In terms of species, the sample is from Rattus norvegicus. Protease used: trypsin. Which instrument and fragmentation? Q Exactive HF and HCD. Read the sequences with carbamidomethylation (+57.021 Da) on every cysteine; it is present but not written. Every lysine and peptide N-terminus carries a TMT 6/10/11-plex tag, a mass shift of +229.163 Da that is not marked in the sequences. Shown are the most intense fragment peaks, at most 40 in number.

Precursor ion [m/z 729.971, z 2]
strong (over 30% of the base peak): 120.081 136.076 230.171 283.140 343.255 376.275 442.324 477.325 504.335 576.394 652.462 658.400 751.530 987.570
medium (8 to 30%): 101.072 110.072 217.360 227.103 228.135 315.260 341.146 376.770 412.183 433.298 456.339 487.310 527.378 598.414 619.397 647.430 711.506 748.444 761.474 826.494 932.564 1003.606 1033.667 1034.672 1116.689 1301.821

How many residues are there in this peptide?
Length: 10 residues.

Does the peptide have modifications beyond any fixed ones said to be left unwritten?
The answer is no.

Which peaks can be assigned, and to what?
y1+ +K = 376.275, y2+ +G = 433.298, y4+ +SV = 619.397, y5+ +E = 748.444, y7+ +AL = 932.564, y8+ +A = 1003.606, y9+ +L = 1116.689, b1+ +I = 343.255, b2+ +L = 456.339, b3+ +A = 527.378, b4+ +A = 598.414, b5+ +L = 711.506, a1+ = 315.260, whole tag = 230.171

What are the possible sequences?
1) ILAALESVGK, 99%
Probable second peptide in the scan: LVPLVQATFPENAVTK [z=3] - b2+ = 442.324, y2+ = 477.325, y3+ = 576.394, y4+ = 647.430, b4+ = 652.462, b5+ = 751.530, y5+ = 761.474, y7+ = 987.570